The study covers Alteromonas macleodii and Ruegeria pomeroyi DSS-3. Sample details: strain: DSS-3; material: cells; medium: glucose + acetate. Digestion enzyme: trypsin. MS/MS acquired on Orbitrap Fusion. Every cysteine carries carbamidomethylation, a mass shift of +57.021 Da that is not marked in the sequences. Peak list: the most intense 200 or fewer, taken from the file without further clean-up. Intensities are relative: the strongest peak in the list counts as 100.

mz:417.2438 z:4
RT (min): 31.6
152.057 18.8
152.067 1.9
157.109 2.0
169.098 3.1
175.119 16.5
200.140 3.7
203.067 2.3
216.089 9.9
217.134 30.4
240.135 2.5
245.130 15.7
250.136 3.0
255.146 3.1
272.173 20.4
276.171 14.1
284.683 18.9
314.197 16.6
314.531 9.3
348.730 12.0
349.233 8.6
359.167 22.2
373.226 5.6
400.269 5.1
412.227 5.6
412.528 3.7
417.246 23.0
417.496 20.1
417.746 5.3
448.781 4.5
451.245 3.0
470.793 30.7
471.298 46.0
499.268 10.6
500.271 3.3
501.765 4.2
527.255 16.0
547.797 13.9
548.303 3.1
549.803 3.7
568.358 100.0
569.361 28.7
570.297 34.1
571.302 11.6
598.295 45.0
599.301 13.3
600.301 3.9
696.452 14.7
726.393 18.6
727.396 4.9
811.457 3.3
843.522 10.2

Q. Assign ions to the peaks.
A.
y1-H2O	157.109
internal PA	169.098
y1	175.119
internal AK	200.140
b2	203.067
internal PF-CO	217.134
internal PAA	240.135
internal PF	245.130
y2-NH3	255.146
y2	272.173
y5-NH3^2	276.171
y5^2	284.683
y8^3	314.197
y8^3 iso1	314.531
y6^2	348.730
y6^2 iso1	349.233
b3	359.167
internal KPF	373.226
y3	400.269
b8^2	412.227
p^4	417.246
p^4 iso1	417.496
p^4 iso2	417.746
y8^2	470.793
y4	471.298
b5	527.255
b10^2	549.803
y5	568.358
y5 iso1	569.361
a6	570.297
a6 iso1	571.302
b6	598.295
b6 iso1	599.301
b6 iso2	600.301
y6	696.452
b7	726.393
b7 iso1	727.396
y7	843.522

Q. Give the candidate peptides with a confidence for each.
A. SDRPAAKPFKPAKPR
How sure: secure, 99%